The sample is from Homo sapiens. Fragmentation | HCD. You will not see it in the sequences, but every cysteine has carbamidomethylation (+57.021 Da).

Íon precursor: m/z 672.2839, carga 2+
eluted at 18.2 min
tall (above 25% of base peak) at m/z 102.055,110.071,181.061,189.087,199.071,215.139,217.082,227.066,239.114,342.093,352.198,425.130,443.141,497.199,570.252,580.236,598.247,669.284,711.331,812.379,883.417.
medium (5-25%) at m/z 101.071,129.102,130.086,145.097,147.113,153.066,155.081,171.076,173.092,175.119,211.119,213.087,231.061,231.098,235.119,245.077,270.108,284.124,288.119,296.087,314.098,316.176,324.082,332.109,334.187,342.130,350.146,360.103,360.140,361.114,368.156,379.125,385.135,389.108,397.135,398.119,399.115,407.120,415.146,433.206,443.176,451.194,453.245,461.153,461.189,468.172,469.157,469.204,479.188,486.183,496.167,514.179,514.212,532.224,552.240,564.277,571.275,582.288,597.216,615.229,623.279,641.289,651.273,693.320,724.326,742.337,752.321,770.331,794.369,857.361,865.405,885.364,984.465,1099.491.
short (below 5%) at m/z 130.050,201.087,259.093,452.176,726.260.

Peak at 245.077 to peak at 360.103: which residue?
The gap amounts to 115.026; the matching residue is aspartate (D) at residue mass 115.027.

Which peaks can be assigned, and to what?
215.139 y2 +PV; 352.198 y3 +H; 453.245 y4 +T; 582.288 y5 +E; 711.331 y6 +E; 812.379 y7 +T; 883.417 y8 +A; 984.465 y9 +T; 1099.491 y10 +D; 245.077 b2 +ED; 360.103 b3 +D; 461.153 b4 +T; 334.187 y3-H2O; 564.277 y5-H2O; 693.320 y6-H2O; 794.369 y7-H2O; 865.405 y8-H2O; 433.206 y8-H2O++; 227.066 b2-H2O; 342.093 b3-H2O; 443.141 b4-H2O; 514.179 b5-H2O; 615.229 b6-H2O; 102.055 a1; 217.082 a2; 332.109 a3; 145.097 int(TA-CO); 155.081 int(TA-H2O); 173.092 int(TA); 211.119 int(TH-CO); 213.087 int(TE-H2O); 231.061 int(DD); 231.098 int(TE); 235.119 int(HP); 239.114 int(TH); 259.093 int(EE); 270.108 int(DTA-H2O); 288.119 int(DTA); 342.130 int(TEE-H2O); 350.146 int(ETH-H2O); 360.140 int(TEE); 368.156 int(ETH); 461.189 int(TEET); 497.199 int(EETH); 110.071 immonium H

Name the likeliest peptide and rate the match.
#1 EDDTATEETHPV	confident, 99%

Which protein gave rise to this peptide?
Pleiotropic regulator 1 (PLRG1, O43660), residues 491 to 502.

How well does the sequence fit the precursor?
The mass error is +0.6 ppm, as the calculated m/z is 672.2835.

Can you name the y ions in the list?
y2, y3, y4, y5, y6, y7, y8, y9 and y10.

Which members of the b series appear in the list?
b2, b3 and b4.